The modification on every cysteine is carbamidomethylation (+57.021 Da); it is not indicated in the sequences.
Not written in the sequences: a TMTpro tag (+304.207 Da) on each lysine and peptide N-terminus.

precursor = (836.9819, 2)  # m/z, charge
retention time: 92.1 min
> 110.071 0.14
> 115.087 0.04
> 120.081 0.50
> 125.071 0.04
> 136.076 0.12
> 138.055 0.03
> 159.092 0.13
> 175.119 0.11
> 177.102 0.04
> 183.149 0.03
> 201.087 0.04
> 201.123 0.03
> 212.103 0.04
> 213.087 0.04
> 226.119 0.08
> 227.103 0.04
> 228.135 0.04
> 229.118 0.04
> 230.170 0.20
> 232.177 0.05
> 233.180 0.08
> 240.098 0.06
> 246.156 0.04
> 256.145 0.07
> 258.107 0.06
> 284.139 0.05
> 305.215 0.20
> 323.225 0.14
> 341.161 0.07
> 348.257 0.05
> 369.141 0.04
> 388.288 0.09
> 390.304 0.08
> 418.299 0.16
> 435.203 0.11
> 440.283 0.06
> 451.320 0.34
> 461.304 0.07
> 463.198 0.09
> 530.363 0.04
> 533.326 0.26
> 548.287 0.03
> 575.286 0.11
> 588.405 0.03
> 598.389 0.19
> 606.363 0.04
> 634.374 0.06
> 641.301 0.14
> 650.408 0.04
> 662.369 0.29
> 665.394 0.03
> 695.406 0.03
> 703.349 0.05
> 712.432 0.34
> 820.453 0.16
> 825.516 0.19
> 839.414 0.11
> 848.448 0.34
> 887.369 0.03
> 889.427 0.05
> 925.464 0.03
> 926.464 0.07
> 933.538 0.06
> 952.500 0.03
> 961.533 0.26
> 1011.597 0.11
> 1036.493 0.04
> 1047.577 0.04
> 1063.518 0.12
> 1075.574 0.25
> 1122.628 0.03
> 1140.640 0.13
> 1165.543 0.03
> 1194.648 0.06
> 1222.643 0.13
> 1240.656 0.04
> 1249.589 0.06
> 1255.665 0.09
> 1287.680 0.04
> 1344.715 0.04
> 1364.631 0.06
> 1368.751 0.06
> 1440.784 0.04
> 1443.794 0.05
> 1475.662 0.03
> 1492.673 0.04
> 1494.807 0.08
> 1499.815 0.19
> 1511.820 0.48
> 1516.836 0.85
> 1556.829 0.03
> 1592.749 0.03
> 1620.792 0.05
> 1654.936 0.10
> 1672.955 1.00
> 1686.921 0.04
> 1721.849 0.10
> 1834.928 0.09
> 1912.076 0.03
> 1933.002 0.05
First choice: LDEWLNFK
Est. probability: 0.99
Modified residues: only the fixed ones
Monoisotopic mass: 1671.9481 Da
Error: +0.7 ppm
Share of listed intensity explained: 48%
Bonds covered: 7 of 7
Taxon: Rattus norvegicus
Measured neutral mass: 1671.949 Da
Assignments:
imm F: 120.081
imm W: 159.092
cleaved tag: 305.215
a1: 390.304
b1: 418.299
y1: 451.320
b2: 533.326
y2: 598.389
a3: 634.374
b3: 662.369
y3-NH3: 695.406
y3: 712.432
a4: 820.453
y4: 825.516
b4: 848.448
a5: 933.538
b5: 961.533
y5: 1011.597
a6: 1047.577
b6: 1075.574
y6-H2O: 1122.628
y6: 1140.640
a7: 1194.648
b7: 1222.643
y7: 1255.665
parent: 1672.955

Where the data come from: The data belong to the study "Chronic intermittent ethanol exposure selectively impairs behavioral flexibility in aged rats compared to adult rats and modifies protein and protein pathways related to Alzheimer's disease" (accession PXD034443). Sample organism: Rattus norvegicus. Sample details: material: hippocampus; time: young adult (8 weeks old at start); tmt mix: ethanol gavage and water gavage rats; fraction: 13. Proteolytic enzyme: trypsin. The instrument used was Q Exactive HF.